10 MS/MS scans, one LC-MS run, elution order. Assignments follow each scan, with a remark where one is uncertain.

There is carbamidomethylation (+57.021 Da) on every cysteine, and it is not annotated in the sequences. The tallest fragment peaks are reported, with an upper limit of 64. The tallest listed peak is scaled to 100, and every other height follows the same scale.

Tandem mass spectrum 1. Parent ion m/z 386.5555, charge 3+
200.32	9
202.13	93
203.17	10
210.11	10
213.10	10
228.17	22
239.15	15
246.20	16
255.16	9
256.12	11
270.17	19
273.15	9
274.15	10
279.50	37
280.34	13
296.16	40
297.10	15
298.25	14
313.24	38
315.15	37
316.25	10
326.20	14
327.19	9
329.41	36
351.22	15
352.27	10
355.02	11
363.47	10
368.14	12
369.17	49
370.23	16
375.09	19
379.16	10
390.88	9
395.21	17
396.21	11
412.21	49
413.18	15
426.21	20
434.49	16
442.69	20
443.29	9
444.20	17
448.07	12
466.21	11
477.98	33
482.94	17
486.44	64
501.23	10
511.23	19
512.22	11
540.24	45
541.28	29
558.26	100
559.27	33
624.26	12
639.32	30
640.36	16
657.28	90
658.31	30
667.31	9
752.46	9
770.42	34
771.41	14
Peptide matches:
#1 DASNLVNK[+70.0419]VK | 75%
#2 DASNLVNKVK[+70.0419] | 5%
#3 another sequence or form | 20%
These differ only in where the modification sits.
Peaks accounted for (top candidate):
* 246.20 = y2
* 444.20 = y3
* 558.26 = y4
* 657.28 = y5
* 329.41 = y5++
* 770.42 = y6
* 442.69 = y7++
* 486.44 = y8++
* 274.15 = b3
* 501.23 = b5
* 540.24 = y4-H2O
* 559.27 = y4 M+1
* 658.31 = y5 M+1
* 771.41 = y6 M+1

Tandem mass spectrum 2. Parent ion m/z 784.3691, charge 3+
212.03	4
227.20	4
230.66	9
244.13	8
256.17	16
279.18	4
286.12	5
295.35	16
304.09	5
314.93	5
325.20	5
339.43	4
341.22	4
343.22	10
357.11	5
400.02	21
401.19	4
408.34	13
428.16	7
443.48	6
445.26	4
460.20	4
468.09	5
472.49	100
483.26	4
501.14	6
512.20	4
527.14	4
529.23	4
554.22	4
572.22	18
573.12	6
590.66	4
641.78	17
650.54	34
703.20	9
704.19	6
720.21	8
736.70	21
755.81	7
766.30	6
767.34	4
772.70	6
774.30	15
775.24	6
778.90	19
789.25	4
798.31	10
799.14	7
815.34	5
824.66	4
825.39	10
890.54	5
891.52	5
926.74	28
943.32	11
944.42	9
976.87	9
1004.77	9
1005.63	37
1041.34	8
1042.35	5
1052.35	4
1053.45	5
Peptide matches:
#1 SGK[+70.0419]GTAMAYDQIDGAPEERER | 60%
#2 another sequence or form | 40%
Peaks accounted for:
* 304.09 = y2
* 460.20 = y3
* 230.66 = y3++
* 295.35 = y4++
* 815.34 = y6
* 408.34 = y6++
* 943.32 = y8
* 650.54 = y11++
* 789.25 = y13++
* 890.54 = y15++
* 976.87 = y17++
* 1004.77 = y18++
* 400.02 = b4
* 501.14 = b5
* 572.22 = b6
* 703.20 = b7
* 774.30 = b8
* 1052.35 = b10
* 590.66 = b11++
* 798.31 = y6-NH3
* 1041.34 = y9-NH3
* 483.26 = b5-H2O
* 554.22 = b6-H2O
* 343.22 = b3 or b7-H2O++
* 472.49 = y12+++ or y8++
* 641.78 = y11-NH3++ or y11-H2O++
* 401.19 = b4 M+1
* 573.12 = b6 M+1
* 775.24 = b8 M+1
* 1042.35 = y9-NH3 M+1

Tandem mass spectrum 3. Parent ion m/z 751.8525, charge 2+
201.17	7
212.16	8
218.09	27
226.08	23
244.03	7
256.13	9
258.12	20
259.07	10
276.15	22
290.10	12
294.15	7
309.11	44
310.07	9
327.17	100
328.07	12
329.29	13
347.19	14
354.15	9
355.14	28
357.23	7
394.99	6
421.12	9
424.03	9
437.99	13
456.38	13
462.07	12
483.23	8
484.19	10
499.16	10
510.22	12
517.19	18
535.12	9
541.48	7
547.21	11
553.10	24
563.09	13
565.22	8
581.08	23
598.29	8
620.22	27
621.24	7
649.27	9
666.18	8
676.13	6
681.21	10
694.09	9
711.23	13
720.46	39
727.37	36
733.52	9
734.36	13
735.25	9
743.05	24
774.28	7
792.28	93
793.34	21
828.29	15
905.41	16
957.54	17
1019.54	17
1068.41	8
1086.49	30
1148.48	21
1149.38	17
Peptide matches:
#1 T[-18.0106]DGVENIGDGTSVEK | 55%
#2 TD[-18.0106]GVENIGDGTSVEK | 35%
These differ only in where the modification sits.
Peaks accounted for (top candidate):
* 276.15 = y2
* 462.07 = y4
* 620.22 = y6
* 792.28 = y8
* 905.41 = y9
* 1019.54 = y10
* 510.22 = y10++
* 1148.48 = y11
* 256.13 = b3
* 355.14 = b4
* 484.19 = b5
* 598.29 = b6
* 711.23 = b7
* 258.12 = y2-H2O
* 357.23 = y3-H2O
* 774.28 = y8-H2O
* 581.08 = b6-NH3
* 327.17 = a4
* 743.05 = p-H2O++
* 621.24 = y6 M+1
* 793.34 = y8 M+1
* 1149.38 = y11 M+1

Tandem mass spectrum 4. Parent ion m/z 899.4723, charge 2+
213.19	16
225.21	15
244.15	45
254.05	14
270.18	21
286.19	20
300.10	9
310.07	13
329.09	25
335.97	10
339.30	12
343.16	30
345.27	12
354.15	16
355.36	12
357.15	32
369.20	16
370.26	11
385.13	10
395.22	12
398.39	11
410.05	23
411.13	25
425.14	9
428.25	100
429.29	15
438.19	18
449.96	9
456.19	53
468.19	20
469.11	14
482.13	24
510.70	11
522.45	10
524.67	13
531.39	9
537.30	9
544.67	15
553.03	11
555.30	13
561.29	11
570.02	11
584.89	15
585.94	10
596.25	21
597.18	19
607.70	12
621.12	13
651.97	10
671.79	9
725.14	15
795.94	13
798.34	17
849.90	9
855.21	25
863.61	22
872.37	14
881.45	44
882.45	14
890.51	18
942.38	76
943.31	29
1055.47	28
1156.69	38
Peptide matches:
#1 VGEGIVSTIGSSDNHK[+70.0419]K | 85%
#2 VGEGIVSTIGSSDNHKK[+70.0419] | 5%
These differ only in where the modification sits.
Mods: butyrylation on K16; Calculated monoisotopic mass: 1796.9268 Da; Order taken from the database: G2-E3, G10-S11, S12-D13, K16-K17
Peaks accounted for (top candidate):
* 345.27 = y2
* 482.13 = y3
* 596.25 = y4
* 798.34 = y6
* 942.38 = y8
* 1055.47 = y9
* 1156.69 = y10
* 671.79 = y12++
* 849.90 = y16++
* 286.19 = b3
* 343.16 = b4
* 456.19 = b5
* 555.30 = b6
* 438.19 = b5-H2O
* 537.30 = b6-H2O
* 428.25 = a5
* 890.51 = p-H2O++
* 943.31 = y8 M+1

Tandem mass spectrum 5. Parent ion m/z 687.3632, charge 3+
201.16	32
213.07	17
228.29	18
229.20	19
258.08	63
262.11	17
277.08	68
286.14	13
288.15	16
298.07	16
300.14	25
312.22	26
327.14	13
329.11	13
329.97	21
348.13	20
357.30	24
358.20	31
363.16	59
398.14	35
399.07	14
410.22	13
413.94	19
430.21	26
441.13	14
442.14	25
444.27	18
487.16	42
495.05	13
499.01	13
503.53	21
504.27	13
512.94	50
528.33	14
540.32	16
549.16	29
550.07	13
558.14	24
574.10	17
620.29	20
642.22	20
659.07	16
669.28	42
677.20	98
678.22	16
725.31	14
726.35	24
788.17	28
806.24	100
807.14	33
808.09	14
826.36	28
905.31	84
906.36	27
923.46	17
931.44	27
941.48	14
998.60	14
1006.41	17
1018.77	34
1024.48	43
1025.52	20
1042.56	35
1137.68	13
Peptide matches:
#1 VVVTK[+70.0419]ENTTIVEGAGETDK | 85%
#2 another sequence or form | 15%
Mods: butyrylation on K5; Calculated monoisotopic mass: 2059.0685 Da; Order taken from the database: T4-E6, N7-T8, G15-E16, D18-K19
Peaks accounted for:
* 262.11 = y2
* 363.16 = y3
* 549.16 = y5
* 620.29 = y6
* 677.20 = y7
* 806.24 = y8
* 905.31 = y9
* 931.44 = y17++
* 298.07 = b3
* 726.35 = b6
* 941.48 = b8
* 1042.56 = b9
* 444.27 = y9-H2O++
* 923.46 = b8-H2O
* 1024.48 = b9-H2O
* 512.94 = b9-H2O++
* 550.07 = y5 M+1
* 678.22 = y7 M+1
* 807.14 = y8 M+1
* 906.36 = y9 M+1
* 1025.52 = b9-H2O M+1

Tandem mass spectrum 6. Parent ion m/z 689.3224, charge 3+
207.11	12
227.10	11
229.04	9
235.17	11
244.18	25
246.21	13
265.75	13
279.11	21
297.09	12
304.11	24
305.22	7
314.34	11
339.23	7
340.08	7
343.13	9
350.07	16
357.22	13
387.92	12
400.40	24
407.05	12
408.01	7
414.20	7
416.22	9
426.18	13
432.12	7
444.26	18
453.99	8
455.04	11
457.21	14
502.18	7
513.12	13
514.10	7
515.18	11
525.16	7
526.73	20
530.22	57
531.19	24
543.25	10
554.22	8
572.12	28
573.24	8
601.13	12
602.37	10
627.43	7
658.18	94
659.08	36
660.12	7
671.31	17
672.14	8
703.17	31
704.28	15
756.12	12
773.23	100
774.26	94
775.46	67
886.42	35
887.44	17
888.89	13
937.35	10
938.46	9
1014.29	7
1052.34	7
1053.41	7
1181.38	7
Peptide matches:
#1 SGK[+70.0419]GTAMAYDQIDGAPEER | 80%
#2 another sequence or form | 20%
Peaks accounted for:
* 304.11 = y2
* 530.22 = y4
* 265.75 = y4++
* 601.13 = y5
* 658.18 = y6
* 773.23 = y7
* 886.42 = y8
* 1014.29 = y9
* 343.13 = b3
* 572.12 = b6
* 703.17 = b7
* 387.92 = b8++
* 937.35 = b9
* 1052.34 = b10
* 526.73 = b10++
* 513.12 = y4-NH3
* 554.22 = b6-H2O
* 756.12 = y7-NH3 or b8-H2O
* 531.19 = y4 M+1
* 573.24 = b6 M+1
* 659.08 = y6 M+1
* 704.28 = b7 M+1
* 887.44 = y8 M+1

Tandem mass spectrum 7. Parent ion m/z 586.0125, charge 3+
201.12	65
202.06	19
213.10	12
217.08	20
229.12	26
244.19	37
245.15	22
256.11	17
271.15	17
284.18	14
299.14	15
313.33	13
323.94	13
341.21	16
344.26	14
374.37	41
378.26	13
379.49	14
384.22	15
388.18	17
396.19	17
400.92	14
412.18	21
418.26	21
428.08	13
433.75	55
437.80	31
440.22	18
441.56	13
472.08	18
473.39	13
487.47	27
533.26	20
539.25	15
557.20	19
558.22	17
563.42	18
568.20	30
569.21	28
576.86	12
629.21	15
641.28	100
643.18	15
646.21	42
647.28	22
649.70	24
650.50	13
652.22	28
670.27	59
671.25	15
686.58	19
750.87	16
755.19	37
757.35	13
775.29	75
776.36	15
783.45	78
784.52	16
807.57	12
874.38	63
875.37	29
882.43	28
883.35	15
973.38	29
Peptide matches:
#1 GK[+70.0419]TLSLLVVELDRDK | 75%
#2 another sequence or form | 25%
Peaks accounted for:
* 418.26 = y3
* 533.26 = y4
* 646.21 = y5
* 775.29 = y6
* 388.18 = y6++
* 874.38 = y7
* 437.80 = y7++
* 973.38 = y8
* 487.47 = y8++
* 750.87 = y13++
* 256.11 = b2
* 557.20 = b5
* 670.27 = b6
* 783.45 = b7
* 882.43 = b8
* 629.21 = y5-NH3
* 539.25 = b5-H2O
* 647.28 = y5 M+1
* 671.25 = b6 M+1
* 776.36 = y6 M+1
* 784.52 = b7 M+1
* 875.37 = y7 M+1
* 883.35 = b8 M+1

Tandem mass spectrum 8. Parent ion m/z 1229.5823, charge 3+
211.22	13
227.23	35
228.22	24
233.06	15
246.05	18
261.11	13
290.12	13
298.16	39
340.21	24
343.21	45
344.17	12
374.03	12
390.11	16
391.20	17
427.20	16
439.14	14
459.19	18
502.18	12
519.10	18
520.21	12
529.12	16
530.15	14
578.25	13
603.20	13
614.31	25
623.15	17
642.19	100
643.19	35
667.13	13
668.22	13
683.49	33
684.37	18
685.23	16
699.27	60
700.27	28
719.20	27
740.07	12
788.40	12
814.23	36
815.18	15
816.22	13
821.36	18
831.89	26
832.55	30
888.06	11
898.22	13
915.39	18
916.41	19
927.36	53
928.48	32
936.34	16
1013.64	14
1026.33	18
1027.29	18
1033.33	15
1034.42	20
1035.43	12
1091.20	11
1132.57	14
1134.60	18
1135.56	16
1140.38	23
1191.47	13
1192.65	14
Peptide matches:
#1 ARN[+0.9840]GEIPFFTGIDSPYEEPEAPELVLDSGQHDR | 95%
Mods: deamidation on N3; Calculated monoisotopic mass: 3685.7172 Da; Order taken from the database: A1-N3, G4-E5, P7-G11, I12-S14, P15-E18, P19-A21, P22-L24, S28-Q30, D32-R33
Peaks accounted for:
* 290.12 = y2
* 427.20 = y3
* 699.27 = y6
* 814.23 = y7
* 927.36 = y8
* 1026.33 = y9
* 683.49 = y12++
* 831.89 = y15++
* 1091.20 = y19++
* 343.21 = b3
* 529.12 = b5
* 642.19 = b6
* 1191.47 = b11
* 614.31 = a6
* 1134.60 = b10 or y20++
* 643.19 = b6 M+1
* 700.27 = y6 M+1
* 815.18 = y7 M+1
* 928.48 = y8 M+1

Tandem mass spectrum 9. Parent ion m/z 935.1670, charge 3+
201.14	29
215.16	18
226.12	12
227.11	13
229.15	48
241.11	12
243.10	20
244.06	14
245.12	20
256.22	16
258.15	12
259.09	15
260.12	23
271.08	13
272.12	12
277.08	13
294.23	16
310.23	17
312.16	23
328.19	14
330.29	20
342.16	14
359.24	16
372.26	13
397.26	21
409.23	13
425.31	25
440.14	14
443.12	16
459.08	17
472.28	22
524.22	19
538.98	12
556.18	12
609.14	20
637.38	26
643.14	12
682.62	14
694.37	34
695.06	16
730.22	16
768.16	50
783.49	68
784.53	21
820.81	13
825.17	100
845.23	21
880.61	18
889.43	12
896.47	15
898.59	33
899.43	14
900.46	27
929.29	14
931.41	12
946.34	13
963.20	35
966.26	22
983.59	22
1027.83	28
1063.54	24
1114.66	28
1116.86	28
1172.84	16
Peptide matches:
#1 IDVDENQETAGK[+70.0419]YGVMSIPTLLVLK | 60%
#2 another sequence or form | 40%
Peaks accounted for:
* 260.12 = y2
* 359.24 = y3
* 472.28 = y4
* 783.49 = y7
* 896.47 = y8
* 983.59 = y9
* 1114.66 = y10
* 880.61 = y16++
* 1116.86 = y20++
* 229.15 = b2
* 328.19 = b3
* 443.12 = b4
* 243.10 = y2-NH3
* 342.16 = y3-NH3
* 201.14 = a2
* 845.23 = y15++ or b15++
* 929.29 = p-H2O+++
* 784.53 = y7 M+1

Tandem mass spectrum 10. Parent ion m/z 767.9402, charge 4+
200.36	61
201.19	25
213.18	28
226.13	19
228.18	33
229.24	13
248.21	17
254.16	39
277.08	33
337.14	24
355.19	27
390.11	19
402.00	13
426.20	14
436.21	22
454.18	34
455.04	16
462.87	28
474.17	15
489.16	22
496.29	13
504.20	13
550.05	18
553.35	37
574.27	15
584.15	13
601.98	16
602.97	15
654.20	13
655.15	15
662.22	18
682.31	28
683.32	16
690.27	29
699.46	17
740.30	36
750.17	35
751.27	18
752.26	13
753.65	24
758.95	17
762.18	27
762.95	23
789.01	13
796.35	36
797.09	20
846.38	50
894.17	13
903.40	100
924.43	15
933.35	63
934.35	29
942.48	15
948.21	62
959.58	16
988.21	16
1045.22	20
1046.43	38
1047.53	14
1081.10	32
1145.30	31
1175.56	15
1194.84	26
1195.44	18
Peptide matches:
#1 NIPGVTVVEANGINVLDVVNHEK[+70.0419]LLITK | 60%
#2 NIPGVTVVEANGINVLDVVNHEKLLITK[+70.0419] | 20%
#3 another sequence or form | 20%
These differ only in where the modification sits.
Peaks accounted for (top candidate):
* 248.21 = y2
* 474.17 = y4
* 846.38 = y14++
* 959.58 = y16++
* 988.21 = y17++
* 1045.22 = y18++
* 1081.10 = y19++
* 1145.30 = y20++
* 1194.84 = y21++
* 948.21 = y26+++
* 228.18 = b2
* 690.27 = b14++
* 796.35 = b16++ or y13++
* 894.17 = b18-H2O++ or y15-H2O++
* 903.40 = y15++ or b18++

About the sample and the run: Derived from Bacillus subtilis subsp. subtilis NCIB 3610 = ATCC 6051 = DSM 10. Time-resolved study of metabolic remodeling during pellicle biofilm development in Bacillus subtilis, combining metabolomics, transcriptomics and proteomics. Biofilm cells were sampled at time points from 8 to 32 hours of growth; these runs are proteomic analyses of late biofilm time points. Conditions of this sample: strain: NCIB 3610; material: pellicle biofilm cells; time: 28 h. For digestion, trypsin was used. Dissociation method: HCD. The fragment scans are low resolution (about ±0.5 m/z).